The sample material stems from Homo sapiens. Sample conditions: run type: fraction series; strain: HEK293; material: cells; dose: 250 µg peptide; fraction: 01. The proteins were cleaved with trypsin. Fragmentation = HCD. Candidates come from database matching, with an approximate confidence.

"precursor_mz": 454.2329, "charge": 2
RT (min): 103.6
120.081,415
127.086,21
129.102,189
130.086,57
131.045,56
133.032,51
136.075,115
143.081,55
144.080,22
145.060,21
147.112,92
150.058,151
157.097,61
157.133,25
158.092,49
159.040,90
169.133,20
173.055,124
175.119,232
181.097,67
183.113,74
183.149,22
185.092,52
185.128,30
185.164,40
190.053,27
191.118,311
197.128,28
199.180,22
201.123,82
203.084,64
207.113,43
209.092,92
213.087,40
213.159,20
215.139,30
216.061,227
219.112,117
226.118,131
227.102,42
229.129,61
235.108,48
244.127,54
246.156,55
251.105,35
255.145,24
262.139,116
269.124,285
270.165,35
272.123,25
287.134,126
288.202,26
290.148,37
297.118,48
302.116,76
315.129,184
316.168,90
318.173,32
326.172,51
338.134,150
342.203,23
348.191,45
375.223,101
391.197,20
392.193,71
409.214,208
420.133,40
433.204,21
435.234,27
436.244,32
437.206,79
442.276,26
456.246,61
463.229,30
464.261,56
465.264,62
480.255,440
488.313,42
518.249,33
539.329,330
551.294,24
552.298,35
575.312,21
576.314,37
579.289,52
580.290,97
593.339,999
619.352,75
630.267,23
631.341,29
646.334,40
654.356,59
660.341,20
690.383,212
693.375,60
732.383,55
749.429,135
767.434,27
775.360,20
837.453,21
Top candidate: [+43.0058]-DGVLAYAR
Estimated confidence: 0.99
Not ruled out: none
Monoisotopic mass: 906.4559 Da | Share of listed intensity explained: 37% | Precursor neutral mass: 906.451 Da
Assigned peaks: {"a1": 131.045, "Imm-Y": 136.075, "y1-NH3": 158.092, "b1": 159.040, "y1": 175.119, "b2": 216.061, "y2-NH3": 229.129, "y2": 246.156, "a3": 287.134, "b3-H2O": 297.118, "b3": 315.129, "internal-LAY": 348.191, "y3-NH3": 392.193, "y3": 409.214, "y4-NH3": 463.229, "y4": 480.255, "y5-NH3": 576.314, "y5": 593.339, "y7": 749.429}